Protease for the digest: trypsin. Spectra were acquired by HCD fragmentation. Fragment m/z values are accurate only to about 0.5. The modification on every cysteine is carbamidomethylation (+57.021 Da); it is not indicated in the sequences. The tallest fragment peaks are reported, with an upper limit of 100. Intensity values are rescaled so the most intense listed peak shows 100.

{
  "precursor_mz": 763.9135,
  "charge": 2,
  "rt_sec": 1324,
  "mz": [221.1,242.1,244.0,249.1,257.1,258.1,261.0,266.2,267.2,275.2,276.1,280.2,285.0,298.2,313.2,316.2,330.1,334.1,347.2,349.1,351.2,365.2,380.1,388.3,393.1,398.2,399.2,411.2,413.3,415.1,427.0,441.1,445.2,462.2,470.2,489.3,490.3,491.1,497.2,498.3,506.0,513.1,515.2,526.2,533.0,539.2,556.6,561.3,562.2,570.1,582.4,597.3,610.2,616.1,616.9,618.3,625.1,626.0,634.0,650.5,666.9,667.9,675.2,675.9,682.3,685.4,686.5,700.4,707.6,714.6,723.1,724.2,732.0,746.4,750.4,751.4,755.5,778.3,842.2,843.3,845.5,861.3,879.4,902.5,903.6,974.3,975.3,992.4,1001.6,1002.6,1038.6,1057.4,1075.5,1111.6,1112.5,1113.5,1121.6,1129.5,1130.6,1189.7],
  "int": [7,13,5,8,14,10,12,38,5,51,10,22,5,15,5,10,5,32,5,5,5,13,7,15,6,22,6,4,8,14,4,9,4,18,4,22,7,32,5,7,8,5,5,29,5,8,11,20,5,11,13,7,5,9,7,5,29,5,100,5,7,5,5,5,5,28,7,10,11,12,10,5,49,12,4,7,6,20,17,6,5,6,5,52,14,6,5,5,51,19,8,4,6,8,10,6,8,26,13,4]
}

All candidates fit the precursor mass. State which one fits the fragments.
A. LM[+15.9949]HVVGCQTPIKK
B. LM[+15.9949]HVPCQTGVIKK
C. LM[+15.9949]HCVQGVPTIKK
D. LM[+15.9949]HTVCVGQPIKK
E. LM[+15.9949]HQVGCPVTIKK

E = LM[+15.9949]HQVGCPVTIKK. The counts of b and y ions that match are 10 for A, 9 for B, 13 for C, 10 for D and 19 for E.

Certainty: 0.99
Fragment ions:
- 257.1: y2-H2O
- 261.0: b2
- 275.2: y2
- 380.1: b3-H2O
- 388.3: y3
- 398.2: b3
- 399.2: b3 13C
- 489.3: y4
- 490.3: y4 13C
- 498.3: a4
- 526.2: b4
- 597.3: a5
- 634.0: y11^2+
- 682.3: b6
- 685.4: y6
- 686.5: y6 13C
- 707.6: y12^2+
- 842.2: b7
- 843.3: b7 13C
- 845.5: y7
- 902.5: y8
- 903.6: y8 13C
- 1001.6: y9
- 1002.6: y9 13C
- 1121.6: b10-H2O
- 1129.5: y10
- 1130.6: y10 13C